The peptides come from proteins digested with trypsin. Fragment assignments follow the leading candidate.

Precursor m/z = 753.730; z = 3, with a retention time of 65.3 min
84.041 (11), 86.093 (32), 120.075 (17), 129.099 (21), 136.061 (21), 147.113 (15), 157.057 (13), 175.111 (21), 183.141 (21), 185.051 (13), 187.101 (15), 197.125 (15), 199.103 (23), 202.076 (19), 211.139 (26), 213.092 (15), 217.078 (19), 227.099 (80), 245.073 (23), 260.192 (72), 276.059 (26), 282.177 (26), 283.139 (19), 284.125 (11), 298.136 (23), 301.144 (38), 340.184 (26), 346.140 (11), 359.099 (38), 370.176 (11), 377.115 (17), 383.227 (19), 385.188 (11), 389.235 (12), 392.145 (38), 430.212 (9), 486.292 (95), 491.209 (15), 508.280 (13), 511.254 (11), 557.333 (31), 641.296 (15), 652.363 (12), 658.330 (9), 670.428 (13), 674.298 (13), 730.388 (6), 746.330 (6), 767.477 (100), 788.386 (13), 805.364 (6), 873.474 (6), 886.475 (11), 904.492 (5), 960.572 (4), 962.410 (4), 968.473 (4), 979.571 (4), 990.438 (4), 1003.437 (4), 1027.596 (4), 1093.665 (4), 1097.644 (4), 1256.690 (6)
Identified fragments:
| m/z | ion |
|---|---|
| 147.113 | y1 +K |
| 260.192 | y2 +I |
| 389.235 | y3 +E |
| 486.292 | y4 +P |
| 557.333 | y5 +A |
| 670.428 | y6 +L |
| 767.477 | y7 +P |
| 1256.690 | y11 |
| 202.076 | b2 +NS |
| 301.144 | b3 +V |
| 658.330 | b6 +IDE |
| 805.364 | b7 +F |
| 185.051 | b2-17 |
| 283.139 | b3-18 |
| 284.125 | b3-17 |
| 511.254 | b5-18 |
| 641.296 | b6-17 |
| 282.177 | PLA internal |
| 298.136 | APE internal |
| 340.184 | PEI internal |
| 359.099 | C[+57.0215]DT-18 internal |
| 377.115 | C[+57.0215]DT internal |
| 392.145 | DEF internal |
| 491.209 | DEFV internal |
| 508.280 | PLAPE internal |
Rank 1: NSVIDEFVVC[+57.0215]DTIPLAPEIK
Probability: 99%
Mods: carbamidomethylation on C10 | Formula: C101H163N23O33S | Explained intensity: 54%